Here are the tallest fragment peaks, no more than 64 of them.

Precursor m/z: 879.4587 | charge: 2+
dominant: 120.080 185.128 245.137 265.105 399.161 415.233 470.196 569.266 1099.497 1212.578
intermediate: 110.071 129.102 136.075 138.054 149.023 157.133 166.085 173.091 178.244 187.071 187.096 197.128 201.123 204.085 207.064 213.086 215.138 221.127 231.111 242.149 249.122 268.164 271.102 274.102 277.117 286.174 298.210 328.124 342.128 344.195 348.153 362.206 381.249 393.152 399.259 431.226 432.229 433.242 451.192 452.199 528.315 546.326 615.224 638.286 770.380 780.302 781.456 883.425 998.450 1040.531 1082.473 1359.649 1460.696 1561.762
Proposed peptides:
- LALTFITDNSLVAAGHD (99%)
Monoisotopic mass: 1756.8996 Da
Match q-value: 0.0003
Protein match: Actin-related protein 2/3 complex subunit 1B (ARPC1B, O15143)
Taxon: Homo sapiens
Order not fixed by the main ion series: L1-A2, N9-L11, H16-D17
Ions assigned: 110.071 = immonium H, 120.080 = immonium F, 157.133 = a2, 185.128 = b2, 197.128 = int(LT-18), 201.123 = int(SL), 215.138 = int(LT), 221.127 = int(TF-28), 231.111 = int(TF-18), 242.149 = int(VAA), 249.122 = int(TF), 268.164 = int(ALT-18), 271.102 = y2, 286.174 = int(ALT), 298.210 = b3, 328.124 = y3, 344.195 = int(LTF-18), 362.206 = int(LTF), 381.249 = b4-18, 399.161 = y4, 399.259 = b4, 433.242 = int(ALTF), 470.196 = y5, 528.315 = b5-18, 546.326 = b5, 569.266 = y6, 883.425 = y9, 998.450 = y10, 1082.473 = y11-17, 1099.497 = y11, 1212.578 = y12, 1359.649 = y13, 1460.696 = y14

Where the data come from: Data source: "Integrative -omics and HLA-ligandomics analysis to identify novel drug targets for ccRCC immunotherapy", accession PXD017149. This one is from Homo sapiens. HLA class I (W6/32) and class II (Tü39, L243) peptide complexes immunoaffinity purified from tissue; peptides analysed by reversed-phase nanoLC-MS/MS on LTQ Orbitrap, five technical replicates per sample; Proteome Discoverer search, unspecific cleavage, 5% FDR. Digestion enzyme: none used. The instrument was LTQ Orbitrap, and the fragmentation method was HCD.